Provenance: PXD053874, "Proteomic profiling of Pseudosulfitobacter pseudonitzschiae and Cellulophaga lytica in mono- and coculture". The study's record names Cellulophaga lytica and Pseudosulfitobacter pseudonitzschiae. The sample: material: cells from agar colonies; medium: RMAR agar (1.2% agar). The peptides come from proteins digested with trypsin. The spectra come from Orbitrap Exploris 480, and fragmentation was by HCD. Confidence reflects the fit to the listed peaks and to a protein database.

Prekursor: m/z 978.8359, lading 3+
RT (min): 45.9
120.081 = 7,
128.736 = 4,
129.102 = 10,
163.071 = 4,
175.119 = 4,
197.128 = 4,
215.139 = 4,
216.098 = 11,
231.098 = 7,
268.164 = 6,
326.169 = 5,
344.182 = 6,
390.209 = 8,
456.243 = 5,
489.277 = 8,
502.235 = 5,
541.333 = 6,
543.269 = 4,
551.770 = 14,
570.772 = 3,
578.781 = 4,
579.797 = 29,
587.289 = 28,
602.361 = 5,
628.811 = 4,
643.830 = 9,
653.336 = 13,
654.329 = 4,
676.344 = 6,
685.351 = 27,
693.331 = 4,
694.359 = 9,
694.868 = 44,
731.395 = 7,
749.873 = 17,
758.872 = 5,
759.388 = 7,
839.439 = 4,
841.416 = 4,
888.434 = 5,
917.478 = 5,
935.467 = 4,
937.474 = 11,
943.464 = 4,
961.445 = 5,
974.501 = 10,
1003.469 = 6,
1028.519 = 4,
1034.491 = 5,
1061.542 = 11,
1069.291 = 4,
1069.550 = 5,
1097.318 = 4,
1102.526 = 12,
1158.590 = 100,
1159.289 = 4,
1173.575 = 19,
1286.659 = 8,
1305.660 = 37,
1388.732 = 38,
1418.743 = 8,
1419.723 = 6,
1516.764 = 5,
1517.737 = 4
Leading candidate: NTTNSKIEDVALTEIFPSGWEIVNTR (99%)
Formula: C129H204N34O44
Monoisotopic mass: 2933.4771 Da
Share of listed intensity explained: 72%
Protein's organism: Cellulophaga lytica
Residues the ladder does not order: N1-T2, T3-I7, N24-T25
Peak assignments: 1158.59 = y10+ | 1305.66 = y11+ | 579.80 = y10++ | 587.29 = b11++ | 685.35 = b13-H2O++ | 1173.58 = b11+ | 749.87 = b14-H2O++ | 551.77 = b10++ | 653.34 = y11++ | 1102.53 = b10+ | 216.10 = b2+ | 1061.54 = y9+ | 937.47 = b17++ | 974.50 = y8+ | 694.36 = b13++ | 643.83 = b12++ | 1418.74 = y12+ | 1286.66 = b12+ | 489.28 = y4+ | 390.21 = y3+ | 231.10 = int TE | 759.39 = b7+ | 731.40 = y6+ | 120.08 = imm(F) | 344.18 = int LTE | 1003.47 = b9+ | 917.48 = y7+ | 1516.76 = b14+ | 456.24 = int EIVN | 502.24 = b9++ | 602.36 = y5+ | 888.43 = b8+ | 326.17 = int LTE-H2O | 758.87 = b14++ | 175.12 = y1+ | 197.13 = int LT-H2O | 215.14 = int LT | 578.78 = b11-NH3++ | 543.27 = b10-NH3++